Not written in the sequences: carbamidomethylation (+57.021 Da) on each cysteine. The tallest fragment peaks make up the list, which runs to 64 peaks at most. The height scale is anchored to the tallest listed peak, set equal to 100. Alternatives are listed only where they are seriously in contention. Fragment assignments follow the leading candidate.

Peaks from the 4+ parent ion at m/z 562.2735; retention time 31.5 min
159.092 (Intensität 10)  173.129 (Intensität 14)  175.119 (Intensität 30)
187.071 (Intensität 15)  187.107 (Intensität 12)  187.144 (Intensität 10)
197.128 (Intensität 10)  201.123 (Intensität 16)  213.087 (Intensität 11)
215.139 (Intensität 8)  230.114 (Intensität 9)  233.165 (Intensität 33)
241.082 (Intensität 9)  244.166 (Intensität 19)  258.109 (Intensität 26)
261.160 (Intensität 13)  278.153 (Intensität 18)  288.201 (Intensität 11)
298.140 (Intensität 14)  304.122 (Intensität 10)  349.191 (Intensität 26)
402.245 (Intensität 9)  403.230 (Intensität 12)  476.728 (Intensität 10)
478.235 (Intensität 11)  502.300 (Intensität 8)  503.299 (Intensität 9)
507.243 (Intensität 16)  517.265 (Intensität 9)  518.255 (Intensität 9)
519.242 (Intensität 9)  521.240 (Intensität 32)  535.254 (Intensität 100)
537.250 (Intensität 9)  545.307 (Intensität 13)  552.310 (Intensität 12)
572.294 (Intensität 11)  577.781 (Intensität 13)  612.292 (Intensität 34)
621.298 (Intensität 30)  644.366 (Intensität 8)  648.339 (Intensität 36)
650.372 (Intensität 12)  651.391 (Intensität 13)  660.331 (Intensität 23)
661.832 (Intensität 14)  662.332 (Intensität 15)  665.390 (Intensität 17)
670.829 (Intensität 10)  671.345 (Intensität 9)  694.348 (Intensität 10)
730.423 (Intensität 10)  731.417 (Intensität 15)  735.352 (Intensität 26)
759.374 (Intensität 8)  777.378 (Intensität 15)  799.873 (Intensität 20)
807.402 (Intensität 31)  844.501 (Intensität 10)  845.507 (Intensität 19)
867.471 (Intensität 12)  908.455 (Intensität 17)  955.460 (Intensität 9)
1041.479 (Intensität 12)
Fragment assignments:
ion	m/z
y2 +MK	278.15
y3 +A	349.19
y4 +E	478.24
y5 +G	535.25
y6 +L	648.34
y7 +E	777.38
b2 +LF	261.16
b9	1041.48
b9++	521.24
b10++ +I	577.78
b11++ +S	621.30
b12++ +V	670.83
b13++ +E	735.35
b14++ +E	799.87
y7-H2O	759.37
b11-H2O++	612.29
b12-H2O++	661.83
a2	233.17
int(IS-CO)	173.13
int(GE)	187.07
int(SV)	187.11
int(IS)	201.12
int(GEA)	258.11
b12-H2O++ isotope	662.33
Ranking:
- LFDKNNDGHISVEELGEAMK | 99%
Chemical formula: C96H152N26O34S
Monoisotopic mass: 2245.0685 Da
Precursor error: -1.6 ppm
Share of listed intensity explained: 52%
Bond coverage: 11 of 19
Precursor neutral mass: 2245.065 Da
Stretches of unproven order: L1-F2, D3-H9, M19-K20

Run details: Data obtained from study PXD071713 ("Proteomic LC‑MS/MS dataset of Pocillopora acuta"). The sample was obtained from Pocillopora acuta. Conditions of this sample: material: whole larvae (pool of 10); time: stage 4 settler. Proteins were proteolysed with trypsin. Acquisition: HCD on Q Exactive HF.